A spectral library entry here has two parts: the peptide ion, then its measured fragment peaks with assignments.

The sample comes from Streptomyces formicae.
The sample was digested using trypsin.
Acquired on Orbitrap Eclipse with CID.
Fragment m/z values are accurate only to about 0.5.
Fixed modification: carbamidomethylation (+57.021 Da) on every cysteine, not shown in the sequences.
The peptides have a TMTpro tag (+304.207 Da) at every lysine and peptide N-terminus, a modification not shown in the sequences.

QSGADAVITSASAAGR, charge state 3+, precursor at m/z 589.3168
232.11, 137 "y2"
303.18, 186 "y3"
374.17, 441 "y4"
417.19, 117 "y9^2"
417.71, 264
418.24, 128
461.23, 536 "y5"
467.29, 729
467.76, 166
518.42, 125
523.80, 829 "b8^2"
524.34, 153
532.30, 394 "y6"
553.77, 116
554.45, 268
561.39, 138
562.77, 170
565.34, 207 "b9-18^2"
568.25, 182
571.31, 161
574.34, 673 "b9^2"
574.88, 513
577.39, 329 "b3"
580.44, 319
599.72, 128
609.02, 504 "b10-18^2"
619.38, 397 "y7"
644.35, 1000 "b11-18^2"
644.94, 226
653.37, 144 "b11^2"
696.93, 548 "b12^2"
697.46, 161
720.38, 481 "y8"
721.46, 140 "y8 13C"
723.39, 446 "b13-18^2"
767.93, 367
768.38, 409 "b14^2"
833.42, 363 "y9"
834.44, 304
933.50, 200 "b7"
Match probability: 99%

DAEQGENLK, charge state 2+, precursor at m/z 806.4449
420.22, 565 "b1"
451.28, 643 "y1"
491.28, 149 "b2"
564.38, 230 "y2"
620.31, 387 "b3"
678.42, 366 "y3"
748.38, 411 "b4"
788.43, 232 "b5-17"
788.98, 86
789.36, 97
797.39, 342 "parent-18^2"
797.84, 463
798.26, 79
864.45, 415 "y5"
865.40, 80 "y5 13C"
934.53, 490 "b6"
975.41, 153
992.52, 325 "y6"
1048.48, 332 "b7"
1121.55, 201 "y7"
1161.54, 767 "b8"
1162.53, 114 "b8 13C"
1179.55, 92
1192.62, 930 "y8"
1193.54, 109 "y8 13C"
1307.75, 124
1380.76, 113
1382.70, 367
1436.68, 98
1438.75, 82
1439.73, 138
1450.69, 292
1451.80, 664
1452.67, 343
1453.72, 425
1454.76, 858
1455.77, 1000
1456.74, 995
1457.78, 841
1458.74, 118
Match probability: 99%

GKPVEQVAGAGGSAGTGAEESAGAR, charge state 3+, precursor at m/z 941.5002
560.31, 322 "b5^2"
624.43, 625 "b6^2"
673.95, 1000 "b7^2"
674.54, 399
709.47, 893 "b8^2"
709.97, 369
737.97, 733 "b9^2"
773.55, 953 "b10^2"
794.62, 183 "b2"
801.98, 350 "b11^2"
830.47, 345 "b12^2"
831.05, 187
847.44, 289 "y9"
873.92, 397 "b13^2"
874.41, 203
900.56, 367
909.52, 382 "b14^2"
923.48, 421
988.53, 224 "b16^2"
1005.48, 587 "y11"
1006.52, 193 "y11 13C"
1076.52, 339 "y12"
1163.58, 259 "y13"
1220.56, 443 "y14"
1221.60, 181 "y14 13C"
1277.56, 945 "y15"
1278.56, 388 "y15 13C"
1331.21, 211
1331.70, 495
1332.17, 443
1332.67, 256
1333.21, 687
1333.69, 683
1334.18, 525
1334.71, 562
1348.60, 248 "y16"
1405.65, 799 "y17"
1406.69, 359 "y17 13C"
1476.68, 664 "y18"
1477.67, 293 "y18 13C"
Match probability: 99%